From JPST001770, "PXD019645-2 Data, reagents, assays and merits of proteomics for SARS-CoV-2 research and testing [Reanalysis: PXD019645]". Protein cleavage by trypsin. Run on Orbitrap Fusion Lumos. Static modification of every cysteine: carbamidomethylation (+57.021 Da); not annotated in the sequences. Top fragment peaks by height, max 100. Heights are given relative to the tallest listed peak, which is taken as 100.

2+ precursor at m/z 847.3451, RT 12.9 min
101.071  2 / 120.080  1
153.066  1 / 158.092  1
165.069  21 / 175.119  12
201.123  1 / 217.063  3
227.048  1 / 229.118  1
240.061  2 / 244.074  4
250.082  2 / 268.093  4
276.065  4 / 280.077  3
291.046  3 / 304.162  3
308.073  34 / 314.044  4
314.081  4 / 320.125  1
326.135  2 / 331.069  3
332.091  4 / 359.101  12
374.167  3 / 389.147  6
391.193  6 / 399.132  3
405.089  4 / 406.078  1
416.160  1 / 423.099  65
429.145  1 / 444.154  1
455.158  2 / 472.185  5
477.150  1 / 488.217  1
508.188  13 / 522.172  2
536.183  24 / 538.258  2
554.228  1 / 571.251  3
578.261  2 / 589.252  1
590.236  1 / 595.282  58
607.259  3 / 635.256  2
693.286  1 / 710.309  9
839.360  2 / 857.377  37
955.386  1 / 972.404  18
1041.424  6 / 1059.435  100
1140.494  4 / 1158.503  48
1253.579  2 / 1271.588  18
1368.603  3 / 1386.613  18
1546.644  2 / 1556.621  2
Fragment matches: 120.080 -> immonium F, 158.092 -> y1-NH3, 175.119 -> y1, 201.123 -> internal DL-CO, 229.118 -> internal DL, 244.074 -> b2-CH4SO, 276.065 -> internal CD, 280.077 -> a2, 304.162 -> y2, 308.073 -> b2, 320.125 -> internal FDG, 359.101 -> b3-CH4SO, 374.167 -> y3-NH3, 389.147 -> internal CDL, 391.193 -> y3, 405.089 -> b3-H2O, 423.099 -> b3, 472.185 -> b4-CH4SO, 488.217 -> internal CDLV, 508.188 -> a4, 536.183 -> b4, 538.258 -> y4, 571.251 -> b5-CH4SO, 578.261 -> y5-NH3, 595.282 -> y5, 607.259 -> a5, 635.256 -> b5, 693.286 -> y6-NH3, 710.309 -> y6, 839.360 -> y7-H2O, 857.377 -> y7, 955.386 -> y8-NH3, 972.404 -> y8, 1041.424 -> y9-H2O, 1059.435 -> y9, 1140.494 -> y10-H2O, 1158.503 -> y10, 1253.579 -> y11-H2O, 1271.588 -> y11, 1368.603 -> y12-H2O, 1386.613 -> y12, 1546.644 -> y13
Leading candidate: M[+15.9949]CDLVSDFDGFSER [0.99]
PTMs: oxidation on M1
Molecular formula: C70H104N18O27S2
Precursor mass error: -0.2 ppm
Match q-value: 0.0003